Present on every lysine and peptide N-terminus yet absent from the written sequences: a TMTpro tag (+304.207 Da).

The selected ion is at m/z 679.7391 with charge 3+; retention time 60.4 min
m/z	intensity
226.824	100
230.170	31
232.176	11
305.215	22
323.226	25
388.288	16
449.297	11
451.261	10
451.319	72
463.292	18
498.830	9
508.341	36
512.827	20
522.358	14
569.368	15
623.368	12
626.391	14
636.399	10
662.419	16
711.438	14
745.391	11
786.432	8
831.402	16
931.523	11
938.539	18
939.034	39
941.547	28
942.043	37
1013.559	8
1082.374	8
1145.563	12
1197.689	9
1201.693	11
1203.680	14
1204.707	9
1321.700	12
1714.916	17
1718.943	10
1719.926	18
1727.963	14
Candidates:
#1 KGMVLNYN(deam)GK: 99%
Modifications: deamidation on N8
Molecular formula: C73[13C]21H156N16[15N]6O24S
Share of listed intensity explained: 29%
Cleavages seen: 7 of 9
Precursor neutral mass: 2036.195 Da
Labelled peaks: whole tag at 305.215; y1 at 451.319; b3(2+) at 463.292; y2 at 508.341; b4(2+) at 512.827; b5(2+) at 569.368; y3 at 623.368; b6(2+) at 626.391; y4 at 786.432; y6 at 1013.559

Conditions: The peptides result from digestion with trypsin. Acquisition instrument: Orbitrap Fusion Lumos.